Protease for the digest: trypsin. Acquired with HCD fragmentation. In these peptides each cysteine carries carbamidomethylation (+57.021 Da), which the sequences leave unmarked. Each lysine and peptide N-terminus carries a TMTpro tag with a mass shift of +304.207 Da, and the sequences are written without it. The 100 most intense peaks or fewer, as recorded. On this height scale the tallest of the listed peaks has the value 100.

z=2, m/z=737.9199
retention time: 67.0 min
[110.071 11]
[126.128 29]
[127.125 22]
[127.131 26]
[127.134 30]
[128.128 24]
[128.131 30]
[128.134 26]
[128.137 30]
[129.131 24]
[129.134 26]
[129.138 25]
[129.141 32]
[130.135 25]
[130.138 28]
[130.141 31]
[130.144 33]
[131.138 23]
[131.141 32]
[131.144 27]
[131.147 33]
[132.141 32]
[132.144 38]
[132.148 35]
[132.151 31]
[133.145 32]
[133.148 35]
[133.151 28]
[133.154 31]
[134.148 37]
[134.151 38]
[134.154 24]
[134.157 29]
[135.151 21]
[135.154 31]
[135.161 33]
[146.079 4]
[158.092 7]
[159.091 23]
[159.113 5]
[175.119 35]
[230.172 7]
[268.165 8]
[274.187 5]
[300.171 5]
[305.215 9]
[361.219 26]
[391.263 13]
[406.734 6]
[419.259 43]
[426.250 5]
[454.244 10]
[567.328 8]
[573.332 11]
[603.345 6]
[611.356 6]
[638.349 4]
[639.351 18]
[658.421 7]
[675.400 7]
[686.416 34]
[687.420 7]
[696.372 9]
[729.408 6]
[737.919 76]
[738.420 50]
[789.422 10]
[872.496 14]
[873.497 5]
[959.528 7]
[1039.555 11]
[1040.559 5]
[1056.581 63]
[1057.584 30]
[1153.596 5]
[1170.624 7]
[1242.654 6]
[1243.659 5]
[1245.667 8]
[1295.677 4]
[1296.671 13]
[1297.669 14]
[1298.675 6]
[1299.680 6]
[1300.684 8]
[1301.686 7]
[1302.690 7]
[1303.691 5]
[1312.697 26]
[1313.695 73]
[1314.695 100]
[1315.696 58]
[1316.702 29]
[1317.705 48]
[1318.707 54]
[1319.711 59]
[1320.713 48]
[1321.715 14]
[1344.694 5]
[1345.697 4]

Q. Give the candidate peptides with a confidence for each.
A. NPGLWLESVR (99%)

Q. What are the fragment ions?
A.
mz,ion
126.128,reporter
127.125,reporter
127.131,reporter
127.134,reporter
128.128,reporter
128.131,reporter
128.134,reporter
128.137,reporter
129.131,reporter
129.134,reporter
129.138,reporter
129.141,reporter
130.135,reporter
130.138,reporter
130.141,reporter
130.144,reporter
131.138,reporter
131.141,reporter
131.144,reporter
131.147,reporter
132.141,reporter
132.144,reporter
132.148,reporter
132.151,reporter
133.145,reporter
133.148,reporter
133.151,reporter
133.154,reporter
134.148,reporter
134.151,reporter
134.154,reporter
134.157,reporter
135.151,reporter
135.154,reporter
135.161,reporter
158.092,y1-NH3
159.091,Imm-W
175.119,y1
268.165,int(PGL)
274.187,y2
305.215,cleaved tag
361.219,y3
391.263,a1
419.259,b1
454.244,int(PGLW)
567.328,int(PGLWL)
573.332,b3
603.345,y5
658.421,a4
686.416,b4
687.420,b4 M+1
696.372,int(PGLWLE)
729.408,precursor-NH3^2+
737.919,precursor^2+
738.420,precursor^2+ M+1
789.422,y6
872.496,b5
873.497,b5 M+1
959.528,y8
1039.555,y9-NH3
1040.559,y9-NH3 M+1
1056.581,y9
1057.584,y9 M+1

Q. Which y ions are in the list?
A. y1, y2, y3, y5, y6, y8 and y9.